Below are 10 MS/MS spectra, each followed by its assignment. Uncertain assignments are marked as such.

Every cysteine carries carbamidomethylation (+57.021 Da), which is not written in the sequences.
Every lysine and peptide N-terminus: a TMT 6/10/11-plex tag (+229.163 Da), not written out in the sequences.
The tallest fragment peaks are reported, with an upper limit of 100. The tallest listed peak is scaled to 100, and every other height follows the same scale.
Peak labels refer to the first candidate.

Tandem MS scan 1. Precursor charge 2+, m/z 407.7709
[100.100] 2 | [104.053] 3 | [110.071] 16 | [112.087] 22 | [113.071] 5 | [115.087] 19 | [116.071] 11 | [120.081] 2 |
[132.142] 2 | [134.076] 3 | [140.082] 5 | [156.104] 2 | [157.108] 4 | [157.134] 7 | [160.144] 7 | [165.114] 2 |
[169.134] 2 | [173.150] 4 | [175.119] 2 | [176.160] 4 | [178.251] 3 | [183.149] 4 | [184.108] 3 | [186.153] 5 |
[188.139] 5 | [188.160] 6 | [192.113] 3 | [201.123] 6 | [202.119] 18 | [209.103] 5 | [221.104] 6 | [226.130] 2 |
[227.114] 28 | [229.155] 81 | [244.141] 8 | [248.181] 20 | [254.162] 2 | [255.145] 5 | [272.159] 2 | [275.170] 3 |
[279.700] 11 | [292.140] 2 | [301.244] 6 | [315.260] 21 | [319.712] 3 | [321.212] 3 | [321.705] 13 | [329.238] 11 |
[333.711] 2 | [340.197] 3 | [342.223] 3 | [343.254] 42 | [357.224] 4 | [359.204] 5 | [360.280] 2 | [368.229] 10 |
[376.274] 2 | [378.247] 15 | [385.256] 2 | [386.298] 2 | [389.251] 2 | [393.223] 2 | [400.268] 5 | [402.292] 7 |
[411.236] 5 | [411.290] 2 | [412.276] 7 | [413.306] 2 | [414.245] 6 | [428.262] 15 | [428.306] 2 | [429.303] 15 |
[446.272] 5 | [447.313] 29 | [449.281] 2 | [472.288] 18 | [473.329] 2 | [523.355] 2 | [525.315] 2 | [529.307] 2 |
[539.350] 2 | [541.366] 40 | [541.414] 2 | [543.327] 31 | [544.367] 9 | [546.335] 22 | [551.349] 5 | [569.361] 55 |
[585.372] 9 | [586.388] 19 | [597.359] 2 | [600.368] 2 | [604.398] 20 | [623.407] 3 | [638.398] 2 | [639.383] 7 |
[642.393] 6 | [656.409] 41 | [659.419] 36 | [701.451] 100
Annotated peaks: none
What it could be: unknown

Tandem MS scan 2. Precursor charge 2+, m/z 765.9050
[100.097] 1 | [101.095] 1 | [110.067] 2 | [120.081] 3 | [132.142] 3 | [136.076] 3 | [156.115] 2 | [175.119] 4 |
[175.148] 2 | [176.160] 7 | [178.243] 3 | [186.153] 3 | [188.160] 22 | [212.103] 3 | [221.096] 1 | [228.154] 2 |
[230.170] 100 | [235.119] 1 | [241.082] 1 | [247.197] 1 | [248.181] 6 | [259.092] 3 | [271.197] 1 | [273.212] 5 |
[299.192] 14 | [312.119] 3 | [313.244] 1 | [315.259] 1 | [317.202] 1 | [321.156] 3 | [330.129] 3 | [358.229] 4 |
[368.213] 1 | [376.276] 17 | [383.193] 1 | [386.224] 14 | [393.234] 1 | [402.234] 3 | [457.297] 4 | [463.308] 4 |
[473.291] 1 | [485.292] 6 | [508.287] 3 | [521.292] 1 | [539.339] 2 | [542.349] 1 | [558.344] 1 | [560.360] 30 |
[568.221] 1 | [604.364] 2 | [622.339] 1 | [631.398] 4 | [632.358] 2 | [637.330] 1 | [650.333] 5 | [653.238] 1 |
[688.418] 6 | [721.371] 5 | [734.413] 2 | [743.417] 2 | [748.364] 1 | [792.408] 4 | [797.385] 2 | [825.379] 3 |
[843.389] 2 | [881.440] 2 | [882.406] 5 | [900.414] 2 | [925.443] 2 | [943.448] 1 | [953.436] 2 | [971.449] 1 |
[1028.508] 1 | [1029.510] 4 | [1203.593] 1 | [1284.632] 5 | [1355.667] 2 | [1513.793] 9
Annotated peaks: none
What it could be: no confident match

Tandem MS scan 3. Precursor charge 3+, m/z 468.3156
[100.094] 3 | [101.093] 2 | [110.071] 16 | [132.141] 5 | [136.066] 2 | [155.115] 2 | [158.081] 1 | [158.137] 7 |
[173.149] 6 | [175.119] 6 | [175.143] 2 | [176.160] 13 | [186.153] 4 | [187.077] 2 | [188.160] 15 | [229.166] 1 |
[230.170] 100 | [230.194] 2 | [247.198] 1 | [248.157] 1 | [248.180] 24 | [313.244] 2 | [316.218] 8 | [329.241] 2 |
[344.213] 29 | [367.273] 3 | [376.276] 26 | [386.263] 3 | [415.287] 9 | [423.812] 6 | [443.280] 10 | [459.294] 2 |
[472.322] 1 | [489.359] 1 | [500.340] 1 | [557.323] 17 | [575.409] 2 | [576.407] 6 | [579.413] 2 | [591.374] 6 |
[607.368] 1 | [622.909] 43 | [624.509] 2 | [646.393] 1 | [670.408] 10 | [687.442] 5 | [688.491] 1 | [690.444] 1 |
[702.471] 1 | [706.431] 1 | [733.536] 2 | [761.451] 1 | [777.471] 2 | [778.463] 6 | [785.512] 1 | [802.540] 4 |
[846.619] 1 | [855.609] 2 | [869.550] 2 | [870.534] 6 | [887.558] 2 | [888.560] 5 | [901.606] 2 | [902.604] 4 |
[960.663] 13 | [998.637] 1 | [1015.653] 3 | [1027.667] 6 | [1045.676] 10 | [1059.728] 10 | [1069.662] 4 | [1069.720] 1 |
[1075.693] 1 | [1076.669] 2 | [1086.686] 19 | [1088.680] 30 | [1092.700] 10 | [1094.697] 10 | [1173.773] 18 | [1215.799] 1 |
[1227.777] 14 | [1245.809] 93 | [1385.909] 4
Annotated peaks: none
What it could be: not identified

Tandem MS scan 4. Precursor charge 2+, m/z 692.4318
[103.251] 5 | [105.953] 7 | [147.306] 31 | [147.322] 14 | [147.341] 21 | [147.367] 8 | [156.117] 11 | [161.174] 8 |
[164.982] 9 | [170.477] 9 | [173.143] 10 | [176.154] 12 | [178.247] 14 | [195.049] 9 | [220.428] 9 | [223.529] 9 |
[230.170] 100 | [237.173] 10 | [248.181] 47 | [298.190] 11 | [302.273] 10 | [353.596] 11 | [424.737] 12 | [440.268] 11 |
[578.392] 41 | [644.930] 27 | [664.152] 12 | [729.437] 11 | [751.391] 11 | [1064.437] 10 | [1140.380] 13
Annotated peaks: none
What it could be: not identified

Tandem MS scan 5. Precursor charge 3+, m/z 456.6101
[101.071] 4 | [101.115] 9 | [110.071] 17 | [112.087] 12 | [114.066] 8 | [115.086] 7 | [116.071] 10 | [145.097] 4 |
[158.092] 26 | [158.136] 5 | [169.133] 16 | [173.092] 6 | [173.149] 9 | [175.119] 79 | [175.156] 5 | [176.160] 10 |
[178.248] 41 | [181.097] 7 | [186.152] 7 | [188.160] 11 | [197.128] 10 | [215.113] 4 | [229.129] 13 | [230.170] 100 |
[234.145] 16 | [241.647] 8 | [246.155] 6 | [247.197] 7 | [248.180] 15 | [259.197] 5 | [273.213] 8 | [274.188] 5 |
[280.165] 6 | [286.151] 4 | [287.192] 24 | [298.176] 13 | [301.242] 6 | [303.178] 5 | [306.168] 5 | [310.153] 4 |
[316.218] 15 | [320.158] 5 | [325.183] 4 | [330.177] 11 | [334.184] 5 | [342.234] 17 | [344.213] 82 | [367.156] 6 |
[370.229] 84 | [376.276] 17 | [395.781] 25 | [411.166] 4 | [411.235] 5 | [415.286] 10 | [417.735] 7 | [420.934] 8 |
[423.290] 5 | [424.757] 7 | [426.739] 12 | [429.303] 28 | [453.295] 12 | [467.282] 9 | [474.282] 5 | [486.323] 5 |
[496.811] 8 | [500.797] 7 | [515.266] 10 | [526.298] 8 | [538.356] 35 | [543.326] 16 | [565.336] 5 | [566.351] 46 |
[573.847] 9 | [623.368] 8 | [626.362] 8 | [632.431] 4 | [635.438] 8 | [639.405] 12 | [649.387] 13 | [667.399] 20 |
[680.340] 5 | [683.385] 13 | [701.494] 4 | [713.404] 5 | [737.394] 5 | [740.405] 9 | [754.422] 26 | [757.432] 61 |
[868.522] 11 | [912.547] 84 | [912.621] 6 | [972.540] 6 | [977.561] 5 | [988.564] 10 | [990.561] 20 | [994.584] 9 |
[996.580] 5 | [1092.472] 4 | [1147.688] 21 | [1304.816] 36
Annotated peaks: none
What it could be: not identified

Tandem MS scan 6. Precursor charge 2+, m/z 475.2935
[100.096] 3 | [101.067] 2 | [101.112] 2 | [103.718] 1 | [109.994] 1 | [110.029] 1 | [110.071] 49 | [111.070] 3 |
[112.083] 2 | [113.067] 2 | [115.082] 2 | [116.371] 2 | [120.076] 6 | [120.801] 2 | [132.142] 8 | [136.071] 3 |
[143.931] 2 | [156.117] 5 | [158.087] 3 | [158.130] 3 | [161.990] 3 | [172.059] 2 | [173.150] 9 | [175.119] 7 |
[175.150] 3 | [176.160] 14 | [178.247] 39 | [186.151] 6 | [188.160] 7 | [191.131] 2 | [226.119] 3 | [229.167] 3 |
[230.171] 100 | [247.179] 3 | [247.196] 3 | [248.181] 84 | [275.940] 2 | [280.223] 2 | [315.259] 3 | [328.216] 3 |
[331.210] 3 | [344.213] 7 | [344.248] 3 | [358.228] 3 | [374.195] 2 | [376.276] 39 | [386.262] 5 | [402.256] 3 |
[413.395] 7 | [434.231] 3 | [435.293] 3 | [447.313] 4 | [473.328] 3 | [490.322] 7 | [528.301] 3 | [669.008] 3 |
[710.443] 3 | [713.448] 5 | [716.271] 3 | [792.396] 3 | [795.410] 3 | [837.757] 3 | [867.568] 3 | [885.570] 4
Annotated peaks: none
What it could be: unknown

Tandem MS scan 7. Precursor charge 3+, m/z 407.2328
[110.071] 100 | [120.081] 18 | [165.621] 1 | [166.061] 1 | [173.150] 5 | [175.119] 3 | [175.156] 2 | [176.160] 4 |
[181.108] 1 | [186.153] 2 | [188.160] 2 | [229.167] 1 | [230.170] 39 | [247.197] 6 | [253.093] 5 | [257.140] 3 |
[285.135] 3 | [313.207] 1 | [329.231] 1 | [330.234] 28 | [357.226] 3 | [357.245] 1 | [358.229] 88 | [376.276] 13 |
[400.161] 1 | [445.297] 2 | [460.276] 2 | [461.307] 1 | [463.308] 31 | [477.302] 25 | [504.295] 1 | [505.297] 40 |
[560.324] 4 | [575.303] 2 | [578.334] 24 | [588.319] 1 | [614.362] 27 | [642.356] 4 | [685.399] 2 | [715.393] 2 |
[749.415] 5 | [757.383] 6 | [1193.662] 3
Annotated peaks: none
What it could be: none found

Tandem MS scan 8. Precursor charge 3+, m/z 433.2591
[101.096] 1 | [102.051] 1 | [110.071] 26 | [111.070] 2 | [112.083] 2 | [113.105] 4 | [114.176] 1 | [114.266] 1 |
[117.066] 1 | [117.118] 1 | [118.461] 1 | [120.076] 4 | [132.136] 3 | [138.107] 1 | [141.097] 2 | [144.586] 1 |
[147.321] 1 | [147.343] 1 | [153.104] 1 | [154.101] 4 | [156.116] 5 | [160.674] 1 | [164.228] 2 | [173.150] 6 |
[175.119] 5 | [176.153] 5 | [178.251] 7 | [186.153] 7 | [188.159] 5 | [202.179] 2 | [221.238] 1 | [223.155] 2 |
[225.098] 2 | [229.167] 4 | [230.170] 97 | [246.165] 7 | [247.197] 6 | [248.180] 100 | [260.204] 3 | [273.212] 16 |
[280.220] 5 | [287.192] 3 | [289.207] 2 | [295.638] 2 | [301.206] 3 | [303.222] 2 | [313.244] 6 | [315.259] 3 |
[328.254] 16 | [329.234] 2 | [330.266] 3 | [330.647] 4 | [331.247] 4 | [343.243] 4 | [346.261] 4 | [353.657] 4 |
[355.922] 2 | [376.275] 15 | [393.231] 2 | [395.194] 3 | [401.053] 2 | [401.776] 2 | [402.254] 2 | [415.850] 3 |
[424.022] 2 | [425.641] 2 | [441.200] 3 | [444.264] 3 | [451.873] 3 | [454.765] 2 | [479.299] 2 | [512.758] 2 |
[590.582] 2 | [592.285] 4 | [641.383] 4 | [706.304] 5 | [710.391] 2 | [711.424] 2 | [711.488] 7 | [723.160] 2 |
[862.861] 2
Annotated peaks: none
What it could be: unassigned

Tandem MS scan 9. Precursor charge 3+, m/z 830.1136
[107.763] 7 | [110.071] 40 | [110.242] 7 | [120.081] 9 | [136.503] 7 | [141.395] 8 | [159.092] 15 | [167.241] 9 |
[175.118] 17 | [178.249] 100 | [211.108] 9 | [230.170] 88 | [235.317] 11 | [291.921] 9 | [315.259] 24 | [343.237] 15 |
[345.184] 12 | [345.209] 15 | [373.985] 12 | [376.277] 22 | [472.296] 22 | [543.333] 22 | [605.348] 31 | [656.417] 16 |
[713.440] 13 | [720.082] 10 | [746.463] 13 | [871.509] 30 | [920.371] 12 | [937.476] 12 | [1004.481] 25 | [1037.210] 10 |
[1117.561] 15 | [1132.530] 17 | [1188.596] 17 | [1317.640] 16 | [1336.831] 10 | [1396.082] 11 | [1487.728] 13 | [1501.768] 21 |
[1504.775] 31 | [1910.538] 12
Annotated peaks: none
What it could be: unassigned

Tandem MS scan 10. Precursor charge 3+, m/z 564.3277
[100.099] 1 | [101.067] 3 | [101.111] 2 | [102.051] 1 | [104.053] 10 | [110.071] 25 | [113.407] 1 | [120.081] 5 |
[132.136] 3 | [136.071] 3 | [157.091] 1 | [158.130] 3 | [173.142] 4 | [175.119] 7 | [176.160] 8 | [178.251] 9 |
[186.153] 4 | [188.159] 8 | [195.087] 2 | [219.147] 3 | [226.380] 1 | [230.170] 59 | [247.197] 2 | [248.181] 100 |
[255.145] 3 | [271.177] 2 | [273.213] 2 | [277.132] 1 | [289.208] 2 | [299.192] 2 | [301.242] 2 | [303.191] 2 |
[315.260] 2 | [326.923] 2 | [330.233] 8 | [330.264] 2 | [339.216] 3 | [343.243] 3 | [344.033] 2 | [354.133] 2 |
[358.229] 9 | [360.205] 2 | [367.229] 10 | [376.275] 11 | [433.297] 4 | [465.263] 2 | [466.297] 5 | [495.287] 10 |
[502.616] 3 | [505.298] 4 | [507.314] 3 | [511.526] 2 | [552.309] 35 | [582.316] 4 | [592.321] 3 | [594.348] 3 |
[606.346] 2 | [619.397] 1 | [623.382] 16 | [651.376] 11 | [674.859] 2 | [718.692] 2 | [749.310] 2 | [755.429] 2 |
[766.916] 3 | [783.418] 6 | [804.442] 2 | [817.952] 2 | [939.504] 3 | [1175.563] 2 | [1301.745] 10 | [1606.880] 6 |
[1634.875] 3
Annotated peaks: none
What it could be: unknown

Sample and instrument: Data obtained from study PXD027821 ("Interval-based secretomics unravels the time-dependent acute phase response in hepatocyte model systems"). The sample material stems from Homo sapiens. For digestion, trypsin was used. Recorded on Q Exactive.